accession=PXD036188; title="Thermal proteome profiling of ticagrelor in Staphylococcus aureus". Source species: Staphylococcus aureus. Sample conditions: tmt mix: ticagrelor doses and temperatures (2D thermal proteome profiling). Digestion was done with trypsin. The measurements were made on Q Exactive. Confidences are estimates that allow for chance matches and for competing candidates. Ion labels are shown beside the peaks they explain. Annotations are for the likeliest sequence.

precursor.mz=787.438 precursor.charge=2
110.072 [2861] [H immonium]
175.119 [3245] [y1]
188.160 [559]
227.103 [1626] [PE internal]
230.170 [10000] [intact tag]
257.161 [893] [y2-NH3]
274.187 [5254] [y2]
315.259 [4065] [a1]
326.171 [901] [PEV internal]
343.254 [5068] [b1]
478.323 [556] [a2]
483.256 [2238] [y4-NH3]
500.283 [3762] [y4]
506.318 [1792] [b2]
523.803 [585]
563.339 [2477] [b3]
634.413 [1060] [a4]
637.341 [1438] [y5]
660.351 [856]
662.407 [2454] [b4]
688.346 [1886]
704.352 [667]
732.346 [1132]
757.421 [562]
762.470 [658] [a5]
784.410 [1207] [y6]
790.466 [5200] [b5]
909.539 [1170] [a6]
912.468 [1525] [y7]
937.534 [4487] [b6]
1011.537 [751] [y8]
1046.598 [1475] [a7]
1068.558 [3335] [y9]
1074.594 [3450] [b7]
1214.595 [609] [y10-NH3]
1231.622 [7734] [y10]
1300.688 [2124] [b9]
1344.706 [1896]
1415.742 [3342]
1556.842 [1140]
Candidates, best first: {"[TMT6plex]-IYGVQFHPEVR": "very strong, 99%"}
Molecular formula: C71[13C]4H113N18[15N]O18
Theoretical neutral mass: 1572.8616 Da
Bond coverage: 9 of 10
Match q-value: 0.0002
Protein's organism: Staphylococcus aureus
Stretches of unproven order: P8-E9